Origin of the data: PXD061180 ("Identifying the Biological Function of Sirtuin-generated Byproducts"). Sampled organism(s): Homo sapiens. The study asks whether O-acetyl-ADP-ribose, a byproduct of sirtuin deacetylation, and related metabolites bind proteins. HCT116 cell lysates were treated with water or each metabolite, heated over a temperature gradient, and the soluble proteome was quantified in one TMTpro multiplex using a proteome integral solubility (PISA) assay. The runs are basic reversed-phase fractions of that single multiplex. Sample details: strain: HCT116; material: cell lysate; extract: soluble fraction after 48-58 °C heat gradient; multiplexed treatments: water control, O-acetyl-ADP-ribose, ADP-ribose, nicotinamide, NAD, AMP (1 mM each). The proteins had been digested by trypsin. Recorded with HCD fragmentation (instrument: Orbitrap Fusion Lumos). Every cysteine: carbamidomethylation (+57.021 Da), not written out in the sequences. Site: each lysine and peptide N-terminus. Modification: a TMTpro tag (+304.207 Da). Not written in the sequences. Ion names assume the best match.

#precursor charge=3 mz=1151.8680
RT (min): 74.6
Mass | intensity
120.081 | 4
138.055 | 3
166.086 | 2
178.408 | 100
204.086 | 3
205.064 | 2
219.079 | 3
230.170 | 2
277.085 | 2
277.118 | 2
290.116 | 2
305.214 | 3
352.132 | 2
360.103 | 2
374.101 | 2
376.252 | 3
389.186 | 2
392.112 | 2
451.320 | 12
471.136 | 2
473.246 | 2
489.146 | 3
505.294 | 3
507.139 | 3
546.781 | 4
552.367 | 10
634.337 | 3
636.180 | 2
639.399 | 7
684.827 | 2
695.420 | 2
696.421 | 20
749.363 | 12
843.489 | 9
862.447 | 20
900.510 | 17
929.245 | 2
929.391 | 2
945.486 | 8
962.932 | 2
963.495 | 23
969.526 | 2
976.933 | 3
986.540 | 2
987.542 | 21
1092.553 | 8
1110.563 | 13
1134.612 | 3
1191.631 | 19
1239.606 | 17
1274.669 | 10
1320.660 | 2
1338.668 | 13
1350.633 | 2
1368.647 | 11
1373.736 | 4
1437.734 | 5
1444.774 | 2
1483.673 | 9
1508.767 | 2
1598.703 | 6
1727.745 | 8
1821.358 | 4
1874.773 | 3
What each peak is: 963.495: b6+, 987.542: y7+, 862.447: b5+, 696.421: y4+, 1191.631: y9+, 1239.606: b8+, 900.510: y6+, 1110.563: b7+, 1338.668: y10+, 749.363: b4+, 451.320: y1+, 1368.647: b9+, 1274.669: y10-CH4SO+, 552.367: y2+, 843.489: y5+, 1483.673: b10+, 1727.745: b12+, 945.486: b6-H2O+, 1092.553: b7-H2O+, 639.399: y3+, 1598.703: b11+, 1437.734: y11+, 1373.736: y11-CH4SO+, 120.081: imm F, 634.337: b3+, 1134.612: y8+, 376.252: b1+, 219.079: internal M[Oxidation]A, 507.139: internal DDEM[Oxidation], 505.294: b2+, 305.214: intact tag, 489.146: internal EEDD, 1874.773: b13+, 360.103: internal EDD, 205.064: internal M[Oxidation]G, 1508.767: y12+, 352.132: internal M[Oxidation]GF, 277.118: internal FE, 374.101: internal DEM[Oxidation]-H2O, 277.085: internal EM[Oxidation], 290.116: internal M[Oxidation]AA, 969.526: y7-H2O+, 1444.774: y12-CH4SO+, 1320.660: y10-H2O+, 392.112: internal DEM[Oxidation], 1350.633: b9-H2O+, 389.186: internal M[Oxidation]AAV
First choice: AEEDLTFEEDDEM[Oxidation]AAVM[Oxidation]GFSGFGSTK - high
Mods: oxidation on M13 and oxidation on M17 | Formula: C136[13C]14H227N29[15N]4O55S2 | Monoisotopic mass: 3452.5773 Da | Error: +1.4 ppm | Precursor neutral mass: 3452.582 Da